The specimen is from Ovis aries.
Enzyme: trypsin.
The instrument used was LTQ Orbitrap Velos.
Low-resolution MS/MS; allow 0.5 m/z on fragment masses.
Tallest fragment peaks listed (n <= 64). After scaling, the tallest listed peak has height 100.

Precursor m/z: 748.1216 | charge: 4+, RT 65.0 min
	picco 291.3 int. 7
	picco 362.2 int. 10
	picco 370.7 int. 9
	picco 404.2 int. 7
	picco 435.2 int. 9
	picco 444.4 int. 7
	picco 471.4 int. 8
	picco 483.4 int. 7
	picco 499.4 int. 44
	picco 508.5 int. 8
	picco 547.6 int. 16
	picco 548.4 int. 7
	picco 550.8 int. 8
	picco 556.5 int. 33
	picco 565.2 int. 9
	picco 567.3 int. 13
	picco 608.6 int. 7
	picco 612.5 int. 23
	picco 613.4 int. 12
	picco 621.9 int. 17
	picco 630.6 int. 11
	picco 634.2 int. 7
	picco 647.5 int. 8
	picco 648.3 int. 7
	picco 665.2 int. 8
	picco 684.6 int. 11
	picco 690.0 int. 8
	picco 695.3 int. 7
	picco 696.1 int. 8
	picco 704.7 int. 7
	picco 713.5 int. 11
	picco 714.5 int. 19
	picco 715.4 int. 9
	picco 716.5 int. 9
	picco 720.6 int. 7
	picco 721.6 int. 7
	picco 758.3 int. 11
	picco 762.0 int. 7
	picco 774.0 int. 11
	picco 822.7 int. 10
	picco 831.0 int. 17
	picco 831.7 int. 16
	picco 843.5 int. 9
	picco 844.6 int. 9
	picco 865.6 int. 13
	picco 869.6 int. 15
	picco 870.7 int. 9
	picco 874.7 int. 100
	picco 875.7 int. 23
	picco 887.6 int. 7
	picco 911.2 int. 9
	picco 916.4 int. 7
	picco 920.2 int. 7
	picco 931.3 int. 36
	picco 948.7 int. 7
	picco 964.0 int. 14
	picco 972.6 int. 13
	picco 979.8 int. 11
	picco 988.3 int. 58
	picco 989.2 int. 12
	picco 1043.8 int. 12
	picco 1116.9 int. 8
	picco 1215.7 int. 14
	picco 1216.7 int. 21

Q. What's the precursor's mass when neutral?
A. The m/z less the proton mass (1.00728), all multiplied by 4, is 2988.457 Da.

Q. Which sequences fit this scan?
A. ELHHLQEQNLSNAFLDKEEFYIGSK [confident, 99%]

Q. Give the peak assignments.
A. [(291.3, "y3"), (362.2, "b3-H2O"), (404.2, "y4"), (444.4, "b7++"), (499.4, "b4-H2O"), (508.5, "b8++"), (567.3, "y5"), (608.6, "y10++"), (612.5, "b5-H2O"), (613.4, "b5-H2O iso1"), (621.9, "b10++"), (630.6, "b5"), (713.5, "b12-H2O++"), (714.5, "y6"), (715.4, "y6 iso1"), (758.3, "b13++ or b6"), (774.0, "y13++"), (831.0, "y14++"), (843.5, "y7"), (869.6, "b7-H2O"), (870.7, "b7-H2O iso1"), (874.7, "y15++"), (887.6, "b7"), (931.3, "y16++"), (972.6, "y8"), (988.3, "y17++"), (1116.9, "y19++"), (1215.7, "y10")]

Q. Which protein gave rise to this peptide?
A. Ceruloplasmin (CP, Q9XT27), residues 748 to 772 (other genes whose proteins hold it: 1).

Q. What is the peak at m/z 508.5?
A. mz=508.5; ion=b8++; description=the first 8 residues (ELHHLQEQ), charge 2+

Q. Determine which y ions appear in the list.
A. y3, y4, y5, y6, y7, y8, y10, y13, y14, y15, y16, y17 and y19.